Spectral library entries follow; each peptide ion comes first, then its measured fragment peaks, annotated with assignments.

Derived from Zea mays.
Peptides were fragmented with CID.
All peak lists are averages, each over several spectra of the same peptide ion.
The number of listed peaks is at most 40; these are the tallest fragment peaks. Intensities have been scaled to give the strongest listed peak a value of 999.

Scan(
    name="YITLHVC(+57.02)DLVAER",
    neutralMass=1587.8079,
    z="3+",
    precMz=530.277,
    productMz=[249.154, 352.191, 375.191, 451.259, 465.275, 474.259, 512.183, 549.763, 564.339, 587.340, 606.304, 611.291, 628.334, 647.822, 656.827, 702.367, 704.364, 713.369, 726.314, 727.399, 862.396, 961.464, 1002.458, 1098.521, 1115.546],
    I=[169, 278, 210, 123, 66, 276, 57, 780, 51, 237, 196, 57, 53, 92, 999, 221, 86, 491, 130, 45, 717, 547, 103, 155, 40],
    label=["a2", "TLH internal", "y3", "TLHV internal", "ITLH internal", "y4", "HVC(+57.02)D internal", "y9++", "", "y5", "y10++", "", "b5", "y11-H2O++", "y11++", "y6", "y12-H2O++", "y12++", "", "b6", "y7", "y8", "b8", "y9", "b9"]
)
Probability correct: 99%

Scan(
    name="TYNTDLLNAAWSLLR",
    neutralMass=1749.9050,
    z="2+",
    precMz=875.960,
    productMz=[237.118, 265.113, 331.120, 379.154, 401.280, 444.203, 480.203, 488.311, 577.217, 595.226, 674.389, 680.316, 690.301, 691.290, 708.308, 734.885, 735.386, 743.891, 744.395, 745.424, 803.383, 804.375, 816.460, 821.393, 866.943, 867.440, 930.503, 935.431, 989.450, 1006.469, 1043.586, 1060.488, 1156.668, 1271.696, 1372.745],
    I=[172, 121, 105, 172, 104, 114, 191, 385, 151, 411, 485, 125, 235, 201, 384, 107, 142, 126, 153, 568, 219, 185, 500, 269, 242, 393, 999, 111, 93, 171, 620, 82, 215, 183, 106],
    label=["a2", "b2", "NTD internal", "b3", "y3", "NTDL internal", "b4", "y4", "b5-H2O", "b5", "y5", "a6", "b6-H2O", "b6-NH3", "b6", "y13-H2O++", "y13-NH3++", "y13++", "y13++ M+1", "y6", "b7-H2O", "b7-NH3", "y7", "b7", "parent-H2O++", "parent-NH3++", "y8", "b8", "b9-NH3", "b9", "y9", "b10-NH3", "y10", "y11", "y12"]
)
Probability correct: 99%